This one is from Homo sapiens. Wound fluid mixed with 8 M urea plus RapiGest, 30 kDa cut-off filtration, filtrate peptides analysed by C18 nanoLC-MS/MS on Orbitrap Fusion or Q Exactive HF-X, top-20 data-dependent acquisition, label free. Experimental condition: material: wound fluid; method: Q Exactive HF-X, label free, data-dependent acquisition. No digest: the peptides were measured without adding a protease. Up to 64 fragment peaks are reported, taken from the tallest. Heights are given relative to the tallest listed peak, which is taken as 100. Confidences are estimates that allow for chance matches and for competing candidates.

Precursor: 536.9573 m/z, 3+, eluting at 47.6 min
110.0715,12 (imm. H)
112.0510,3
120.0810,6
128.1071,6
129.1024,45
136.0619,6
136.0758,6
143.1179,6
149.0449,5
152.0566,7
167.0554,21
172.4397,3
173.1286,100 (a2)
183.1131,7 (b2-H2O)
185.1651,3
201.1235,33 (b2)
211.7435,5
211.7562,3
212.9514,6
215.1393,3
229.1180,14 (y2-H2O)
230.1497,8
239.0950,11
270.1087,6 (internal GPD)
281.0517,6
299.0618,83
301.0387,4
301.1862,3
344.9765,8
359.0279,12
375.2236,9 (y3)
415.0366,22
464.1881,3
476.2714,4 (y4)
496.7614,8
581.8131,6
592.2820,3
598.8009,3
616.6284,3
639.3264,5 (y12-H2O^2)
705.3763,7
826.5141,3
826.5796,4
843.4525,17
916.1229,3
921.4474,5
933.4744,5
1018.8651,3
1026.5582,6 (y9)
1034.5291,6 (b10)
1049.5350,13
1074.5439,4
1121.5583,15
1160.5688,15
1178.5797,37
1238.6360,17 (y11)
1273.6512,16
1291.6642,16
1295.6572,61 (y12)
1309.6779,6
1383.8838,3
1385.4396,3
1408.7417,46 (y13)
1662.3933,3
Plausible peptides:
#1 TVIGPDGHKEVTKEV (secure, 99%)
Molecular formula: C70H117N19O24; Error: -1.1 ppm; Explained intensity: 40%; Bond coverage: 7 of 14; Neutral mass: 1607.850 Da; Order not shown by the fragments: T1-V2, P5-D6, G7-E10, K13-V15